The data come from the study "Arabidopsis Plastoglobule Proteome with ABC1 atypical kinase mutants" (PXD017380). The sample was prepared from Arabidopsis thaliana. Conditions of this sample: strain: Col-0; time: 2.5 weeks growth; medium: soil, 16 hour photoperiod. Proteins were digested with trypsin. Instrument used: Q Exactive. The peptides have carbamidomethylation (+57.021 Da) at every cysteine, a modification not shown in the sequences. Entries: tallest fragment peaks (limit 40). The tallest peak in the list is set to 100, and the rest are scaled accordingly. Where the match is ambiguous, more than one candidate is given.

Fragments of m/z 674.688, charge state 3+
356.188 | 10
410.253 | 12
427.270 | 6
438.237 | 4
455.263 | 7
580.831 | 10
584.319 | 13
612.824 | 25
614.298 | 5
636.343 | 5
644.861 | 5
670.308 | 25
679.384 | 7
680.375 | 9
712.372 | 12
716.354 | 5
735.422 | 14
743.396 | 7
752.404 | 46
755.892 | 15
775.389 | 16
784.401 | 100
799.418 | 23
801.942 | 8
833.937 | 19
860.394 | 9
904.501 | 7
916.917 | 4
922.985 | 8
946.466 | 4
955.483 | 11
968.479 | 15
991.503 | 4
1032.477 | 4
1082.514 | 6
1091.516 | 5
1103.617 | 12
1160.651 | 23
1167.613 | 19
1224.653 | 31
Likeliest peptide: LGANVGSAQGPTGLGKYLM(+31.99)R
Probability: 0.35
Neutral mass: 2021.042 Da
Marked peaks:
356.188 | 10 = b4
410.253 | 12 = unknown
427.270 | 6 = a5
438.237 | 4 = b5-NH3
455.263 | 7 = b5
580.831 | 10 = unknown
584.319 | 13 = y10++
612.824 | 25 = y11++
614.298 | 5 = y4
636.343 | 5 = unknown
644.861 | 5 = unknown
670.308 | 25 = unknown
679.384 | 7 = unknown
680.375 | 9 = unknown
712.372 | 12 = y13++
716.354 | 5 = unknown
735.422 | 14 = unknown
743.396 | 7 = unknown
752.404 | 46 = unknown
755.892 | 15 = y14++
775.389 | 16 = y15-H2O++
784.401 | 100 = y15++
799.418 | 23 = y6
801.942 | 8 = unknown
833.937 | 19 = y16++
860.394 | 9 = unknown
904.501 | 7 = unknown
916.917 | 4 = unknown
922.985 | 8 = unknown
946.466 | 4 = y19-NH3++
955.483 | 11 = unknown
968.479 | 15 = unknown
991.503 | 4 = unknown
1032.477 | 4 = unknown
1082.514 | 6 = unknown
1091.516 | 5 = unknown
1103.617 | 12 = unknown
1160.651 | 23 = unknown
1167.613 | 19 = y10
1224.653 | 31 = y11